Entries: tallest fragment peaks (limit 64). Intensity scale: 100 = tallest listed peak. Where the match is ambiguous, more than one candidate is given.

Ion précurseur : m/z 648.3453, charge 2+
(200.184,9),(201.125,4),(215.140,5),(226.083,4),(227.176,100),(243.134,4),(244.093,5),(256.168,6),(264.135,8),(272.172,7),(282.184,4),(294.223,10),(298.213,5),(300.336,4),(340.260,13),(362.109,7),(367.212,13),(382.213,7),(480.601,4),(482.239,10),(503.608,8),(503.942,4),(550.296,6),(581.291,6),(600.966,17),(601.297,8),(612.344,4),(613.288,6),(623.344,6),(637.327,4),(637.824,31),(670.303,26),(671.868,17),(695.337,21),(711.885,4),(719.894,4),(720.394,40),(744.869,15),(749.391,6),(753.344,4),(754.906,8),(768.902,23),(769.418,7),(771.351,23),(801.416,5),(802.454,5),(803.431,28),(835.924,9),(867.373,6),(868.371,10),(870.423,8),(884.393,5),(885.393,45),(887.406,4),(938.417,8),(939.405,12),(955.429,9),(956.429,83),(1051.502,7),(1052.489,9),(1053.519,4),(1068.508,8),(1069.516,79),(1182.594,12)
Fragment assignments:
227.176  b2
298.213  internal LIA
340.260  b3
367.212  y3
482.239  y4
670.303  y6
753.344  y7-H2O
771.351  y7
868.371  y8-NH3
885.393  y8
938.417  y9-H2O
939.405  y9-NH3
956.429  y9
1051.502  y10-H2O
1052.489  y10-NH3
1069.516  y10
1182.594  y11
Top candidate: ILIANTGMDTDK(+4.03)
Est. probability: 99%
PTMs: a SILAC label on K12
Monoisotopic mass: 1294.6741 Da
Intensity explained: 52%
Backbone bonds with an ion: 8 of 11
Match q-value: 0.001
Species: Homo sapiens

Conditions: The biological material was derived from Homo sapiens. The proteins had been digested by trypsin. Tandem mass spectra were obtained on Q Exactive HF-X by means of HCD fragmentation.